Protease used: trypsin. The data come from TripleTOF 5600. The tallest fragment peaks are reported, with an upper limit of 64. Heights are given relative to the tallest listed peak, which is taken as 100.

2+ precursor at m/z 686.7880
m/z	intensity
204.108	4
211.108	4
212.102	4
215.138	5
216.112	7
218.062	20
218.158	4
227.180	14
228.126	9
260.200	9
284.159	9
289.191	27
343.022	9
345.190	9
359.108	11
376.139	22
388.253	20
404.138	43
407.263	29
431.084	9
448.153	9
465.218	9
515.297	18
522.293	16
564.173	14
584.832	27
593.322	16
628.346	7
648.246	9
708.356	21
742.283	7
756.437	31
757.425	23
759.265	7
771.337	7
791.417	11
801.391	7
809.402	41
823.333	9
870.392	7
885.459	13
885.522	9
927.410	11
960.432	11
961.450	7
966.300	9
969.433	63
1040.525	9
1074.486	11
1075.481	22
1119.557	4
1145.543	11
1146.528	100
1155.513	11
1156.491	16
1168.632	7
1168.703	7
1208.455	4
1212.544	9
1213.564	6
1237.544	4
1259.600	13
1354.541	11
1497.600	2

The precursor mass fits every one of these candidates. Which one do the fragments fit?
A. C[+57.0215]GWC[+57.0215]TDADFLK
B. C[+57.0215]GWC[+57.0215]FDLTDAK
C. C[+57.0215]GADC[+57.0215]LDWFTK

A, which is C[+57.0215]GWC[+57.0215]TDADFLK. b and y ions matched: 13 for A, 7 for B and 4 for C.

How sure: 99%
Fragment annotation: y8+ at 969.43 | b3+ at 404.14 | y7+ at 809.40 | y3+ at 407.26 | a3+ at 376.14 | y6+ at 708.36 | b2+ at 218.06 | y5+ at 593.32 | y4+ at 522.29 | b4+ at 564.17 | y9+ at 1155.51 | y2+ at 260.20 | b8+ at 966.30 | y10+ at 1212.54 | b10-H2O+ at 1208.46